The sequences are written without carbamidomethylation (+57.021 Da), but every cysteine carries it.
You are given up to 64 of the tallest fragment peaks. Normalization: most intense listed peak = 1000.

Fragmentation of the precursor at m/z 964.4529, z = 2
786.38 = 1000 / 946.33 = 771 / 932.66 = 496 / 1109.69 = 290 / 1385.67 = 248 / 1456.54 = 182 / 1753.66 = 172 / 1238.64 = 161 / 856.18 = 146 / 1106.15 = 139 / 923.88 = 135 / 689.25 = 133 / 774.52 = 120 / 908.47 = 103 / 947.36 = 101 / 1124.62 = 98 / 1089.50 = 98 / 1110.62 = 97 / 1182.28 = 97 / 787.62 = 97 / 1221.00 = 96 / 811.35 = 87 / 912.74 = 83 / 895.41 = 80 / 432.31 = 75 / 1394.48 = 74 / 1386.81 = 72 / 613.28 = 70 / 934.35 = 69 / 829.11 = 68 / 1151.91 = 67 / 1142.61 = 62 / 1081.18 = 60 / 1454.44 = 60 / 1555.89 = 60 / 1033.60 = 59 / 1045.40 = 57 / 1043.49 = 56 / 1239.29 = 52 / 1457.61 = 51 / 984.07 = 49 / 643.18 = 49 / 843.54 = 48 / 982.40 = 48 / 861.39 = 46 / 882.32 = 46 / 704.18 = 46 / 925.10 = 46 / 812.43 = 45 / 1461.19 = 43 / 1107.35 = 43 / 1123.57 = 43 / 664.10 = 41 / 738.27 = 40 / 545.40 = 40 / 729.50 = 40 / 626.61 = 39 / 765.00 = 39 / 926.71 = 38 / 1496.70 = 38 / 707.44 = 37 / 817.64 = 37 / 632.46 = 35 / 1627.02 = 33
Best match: LGTTVAM(ox)EYCPGSLEQR, 99%
Monoisotopic mass: 1926.8815 Da
Mass error: +5.0 ppm
Intensity explained: 53%
Taxon: Trypanosoma brucei
Order not fixed by the main ion series: L1-T3, T4-V5, E15-Q16
Fragment assignments: {"y3": 432.31, "y4": 545.40, "y5": 632.46, "y6": 689.25, "y7": 786.38, "y8": 946.33, "y9": 1109.69, "y10": 1238.64, "y11": 1385.67, "y12": 1456.54, "y14^2": 829.11, "b9": 982.40, "b10": 1142.61, "b14": 1496.70, "b16": 1753.66, "b10-H2O": 1124.62, "y8 iso1": 947.36, "y9 iso1": 1110.62, "y11 iso1": 1386.81, "y12 iso1": 1457.61}

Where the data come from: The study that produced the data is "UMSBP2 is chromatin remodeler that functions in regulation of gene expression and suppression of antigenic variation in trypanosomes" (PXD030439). Species sampled: Trypanosoma brucei. Sample details: material: cell lysate; treatment: affinity pull-down with TbUMSBP2 bait; extract: high-salt eluate, SDS-PAGE gel band, tryptic digest. The digest was prepared with trypsin. Instrument used: LTQ Orbitrap. Fragmentation used: CID. Low-resolution MS/MS; allow 0.5 m/z on fragment masses.